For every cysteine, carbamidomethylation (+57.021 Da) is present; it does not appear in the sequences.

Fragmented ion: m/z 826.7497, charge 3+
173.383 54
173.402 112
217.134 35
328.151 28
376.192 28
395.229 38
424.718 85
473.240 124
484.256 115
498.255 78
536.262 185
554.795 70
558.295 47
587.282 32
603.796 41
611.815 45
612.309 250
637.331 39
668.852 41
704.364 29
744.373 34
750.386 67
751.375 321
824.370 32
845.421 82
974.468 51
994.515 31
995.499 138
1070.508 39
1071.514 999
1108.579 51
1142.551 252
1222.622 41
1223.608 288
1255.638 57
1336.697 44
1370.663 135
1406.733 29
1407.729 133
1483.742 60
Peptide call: LHGVTQ[Deamidated]NPFLDLAPETWYFTK, probability 0.85; something else, probability 0.15
Chemical formula: C118H168N26O33 | Calculated monoisotopic mass: 2477.2267 Da | Error: +0.2 ppm | Backbone bonds with an ion: 13 of 20 | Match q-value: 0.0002 | From protein: Bacterial extracellular solute-binding protein (FEAC_09250, A0A0D8FVB3) | Residues: 592-612 | Taxon: Ferrimicrobium acidiphilum | Stretches of unproven order: L1-Q6, F19-K21
Fragment ions: 1071.514: y8; 751.375: b7; 1223.608: b11; 1142.551: y9; 612.309: b11 2+; 536.262: y8 2+; 995.499: b9; 1370.663: y11; 1407.729: b13; 473.240: internal PFLD; 424.718: b8 2+; 845.421: y6; 498.255: b9 2+; 554.795: b10 2+; 1483.742: y12; 1255.638: y10; 974.468: y7; 1108.579: b10; 558.295: y4; 1336.697: b12; 668.852: b12 2+; 603.796: b11-NH3 2+; 637.331: b6; 395.229: y3; 744.373: y5; 704.364: b13 2+; 328.151: internal PET; 376.192: b7 2+

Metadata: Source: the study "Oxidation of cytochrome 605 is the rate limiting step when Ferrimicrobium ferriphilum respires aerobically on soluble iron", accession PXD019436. Organism: Ferrimicrobium acidiphilum DSM 19497. Sample conditions: run type: fraction series; strain: DSM 19497; material: cells; fraction: basic reverse phase fraction 05. Peptides were produced with trypsin as the protease. Acquisition: HCD on Orbitrap Fusion.